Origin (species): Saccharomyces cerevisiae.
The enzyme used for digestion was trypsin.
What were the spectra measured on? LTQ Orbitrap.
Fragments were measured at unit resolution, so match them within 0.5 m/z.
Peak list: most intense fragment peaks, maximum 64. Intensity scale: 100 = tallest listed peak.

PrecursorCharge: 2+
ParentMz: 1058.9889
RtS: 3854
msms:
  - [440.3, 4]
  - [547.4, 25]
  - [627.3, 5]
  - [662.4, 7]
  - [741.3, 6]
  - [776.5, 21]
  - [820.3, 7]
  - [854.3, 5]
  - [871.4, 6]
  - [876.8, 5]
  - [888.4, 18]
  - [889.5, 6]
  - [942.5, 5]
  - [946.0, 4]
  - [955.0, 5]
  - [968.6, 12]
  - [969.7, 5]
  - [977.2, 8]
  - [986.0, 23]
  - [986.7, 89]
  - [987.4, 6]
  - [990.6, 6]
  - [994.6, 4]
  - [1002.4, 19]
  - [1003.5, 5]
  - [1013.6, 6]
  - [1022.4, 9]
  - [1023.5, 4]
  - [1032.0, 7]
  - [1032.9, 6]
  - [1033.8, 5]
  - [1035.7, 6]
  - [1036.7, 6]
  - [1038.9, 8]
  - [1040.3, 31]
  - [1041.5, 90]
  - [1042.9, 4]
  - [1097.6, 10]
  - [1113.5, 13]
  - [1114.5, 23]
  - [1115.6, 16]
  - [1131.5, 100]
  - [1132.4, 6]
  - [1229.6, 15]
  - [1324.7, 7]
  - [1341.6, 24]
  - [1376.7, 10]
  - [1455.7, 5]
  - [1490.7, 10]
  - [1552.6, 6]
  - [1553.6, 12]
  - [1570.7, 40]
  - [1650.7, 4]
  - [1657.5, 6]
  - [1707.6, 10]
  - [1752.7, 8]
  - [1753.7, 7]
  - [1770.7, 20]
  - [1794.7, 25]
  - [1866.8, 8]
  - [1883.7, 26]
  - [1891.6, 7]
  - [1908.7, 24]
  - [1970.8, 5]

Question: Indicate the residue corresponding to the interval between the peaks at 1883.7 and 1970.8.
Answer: The spacing of 87.1 matches serine (S), whose residue mass is 87.0.

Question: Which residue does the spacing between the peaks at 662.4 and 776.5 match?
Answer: The gap is 114.1, which matches asparagine (N), residue mass 114.0.

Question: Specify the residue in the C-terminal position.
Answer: K, that is, lysine.

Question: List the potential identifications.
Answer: HANSGC[+57.0215]NFNEPINDSIISK
Probability: 0.99
Other candidates: n/a

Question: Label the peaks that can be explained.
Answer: 547.4 y5; 627.3 b6; 662.4 y6; 741.3 b7; 776.5 y7; 888.4 b8; 889.5 y8; 942.5 b17(2+); 946.0 y17-H2O(2+); 955.0 y17(2+); 968.6 y9-H2O; 969.7 y9-H2O isotope; 986.0 b18(2+); 986.7 y9; 990.6 y18(2+); 1002.4 b9; 1003.5 b9 isotope; 1097.6 y10-H2O; 1113.5 b10-H2O; 1114.5 b10-NH3; 1115.6 y10; 1131.5 b10; 1132.4 b10 isotope; 1229.6 y11; 1341.6 b12; 1376.7 y12; 1455.7 b13; 1490.7 y13; 1552.6 b14-H2O; 1553.6 b14-NH3; 1570.7 b14; 1650.7 y14; 1752.7 b16-H2O; 1770.7 b16; 1794.7 y16; 1866.8 b17-NH3; 1883.7 b17; 1908.7 y17; 1970.8 b18

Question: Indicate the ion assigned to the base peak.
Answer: mz=1131.5; ion=b10; description=the first 10 residues (HANSGCNFNE), charge 1+